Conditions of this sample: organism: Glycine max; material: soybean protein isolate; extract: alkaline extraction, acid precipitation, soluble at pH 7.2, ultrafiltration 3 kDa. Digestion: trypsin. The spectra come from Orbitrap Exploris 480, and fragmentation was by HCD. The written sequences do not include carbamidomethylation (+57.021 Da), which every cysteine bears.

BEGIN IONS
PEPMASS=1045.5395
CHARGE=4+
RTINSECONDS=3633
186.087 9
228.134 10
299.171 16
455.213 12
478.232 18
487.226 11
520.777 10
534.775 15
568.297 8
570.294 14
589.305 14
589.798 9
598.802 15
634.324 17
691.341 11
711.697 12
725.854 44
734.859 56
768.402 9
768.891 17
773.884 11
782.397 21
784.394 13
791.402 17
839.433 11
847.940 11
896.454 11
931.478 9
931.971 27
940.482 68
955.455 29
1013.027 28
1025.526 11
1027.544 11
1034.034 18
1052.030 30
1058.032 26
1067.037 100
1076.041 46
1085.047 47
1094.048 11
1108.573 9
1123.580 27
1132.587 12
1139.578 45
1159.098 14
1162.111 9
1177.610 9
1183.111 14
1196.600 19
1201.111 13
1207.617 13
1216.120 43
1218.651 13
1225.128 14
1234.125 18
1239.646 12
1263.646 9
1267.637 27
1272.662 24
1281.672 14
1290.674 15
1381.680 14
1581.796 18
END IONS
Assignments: [(186.087, "AN internal"), (228.134, "NL internal"), (299.171, "NLA internal"), (455.213, "PEEV internal"), (478.232, "b(9)++"), (487.226, "b(4)"), (534.775, "b(10)++"), (568.297, "PEEVI internal"), (570.294, "b(11)++"), (589.305, "y(5)"), (589.798, "b(12)-H2O++"), (598.802, "b(12)++"), (634.324, "b(13)++"), (691.341, "b(14)++"), (725.854, "b(15)-H2O++"), (734.859, "b(15)++"), (782.397, "b(16)-H2O++"), (784.394, "b(7)"), (791.402, "b(16)++"), (839.433, "b(17)-NH3++"), (847.940, "b(17)++"), (896.454, "b(18)-NH3++"), (931.478, "b(19)-H2O++"), (931.971, "b(19)-NH3++"), (940.482, "b(19)++"), (955.455, "b(9)"), (1085.047, "y(17)-H2O++"), (1094.048, "y(17)++"), (1132.587, "y(30)+++"), (1139.578, "b(11)"), (1177.610, "y(19)-NH3++"), (1196.600, "b(12)"), (1234.125, "y(20)-H2O++"), (1239.646, "a(13)"), (1267.637, "b(13)"), (1290.674, "y(21)-H2O++"), (1381.680, "b(14)"), (1581.796, "b(16)")]
Call: TNDRPSIGNLAGANSLLNALPEEVIQHTFNLK(hex)SQQAR, very low, 35%